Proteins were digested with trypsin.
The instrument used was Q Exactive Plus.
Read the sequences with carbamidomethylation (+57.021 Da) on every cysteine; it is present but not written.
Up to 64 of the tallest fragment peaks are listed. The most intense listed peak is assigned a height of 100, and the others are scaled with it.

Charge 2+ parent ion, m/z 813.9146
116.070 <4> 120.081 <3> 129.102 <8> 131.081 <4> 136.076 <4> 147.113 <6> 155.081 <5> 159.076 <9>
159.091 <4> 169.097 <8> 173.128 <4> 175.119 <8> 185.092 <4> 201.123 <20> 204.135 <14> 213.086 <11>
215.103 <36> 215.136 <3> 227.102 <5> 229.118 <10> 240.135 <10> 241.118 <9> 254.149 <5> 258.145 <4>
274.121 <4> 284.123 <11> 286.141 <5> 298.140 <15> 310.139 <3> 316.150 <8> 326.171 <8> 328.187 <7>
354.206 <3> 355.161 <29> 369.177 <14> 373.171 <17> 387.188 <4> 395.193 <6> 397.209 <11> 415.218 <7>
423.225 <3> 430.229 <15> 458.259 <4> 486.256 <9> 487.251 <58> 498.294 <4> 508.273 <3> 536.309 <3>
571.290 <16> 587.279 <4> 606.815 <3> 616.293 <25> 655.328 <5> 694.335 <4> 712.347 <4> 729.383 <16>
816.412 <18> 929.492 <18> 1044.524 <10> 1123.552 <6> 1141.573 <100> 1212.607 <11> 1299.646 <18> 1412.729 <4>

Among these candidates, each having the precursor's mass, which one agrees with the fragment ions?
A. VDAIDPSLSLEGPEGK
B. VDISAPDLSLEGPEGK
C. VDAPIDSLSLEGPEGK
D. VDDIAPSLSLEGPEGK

Answer: B, VDISAPDLSLEGPEGK. A count of matched b and y ions gives 11 for A, 19 for B, 11 for C and 10 for D.

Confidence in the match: high
Fragment annotation:
y1	147.11
y2	204.14
y4	430.23
y5	487.25
y6	616.29
y7	729.38
y8	816.41
y9	929.49
y10	1044.52
y11	1141.57
y11^2	571.29
y12	1212.61
y12^2	606.82
y13	1299.65
y14	1412.73
b2	215.10
b3	328.19
b4	415.22
b5	486.26
y1-H2O	129.10
y3-NH3	316.15
y7-NH3	712.35
y11-H2O	1123.55
b4-H2O	397.21
a5	458.26
int. SA-CO	131.08
int. GP	155.08
int. SA	159.08
int. AP	169.10
int. IS-CO	173.13
int. PD-CO	185.09
int. IS	201.12
int. PD	213.09
int. PE	227.10
int. DI	229.12
int. APD	284.12
int. PDL	326.17
int. DISA	387.19
int. PDLSLE	655.33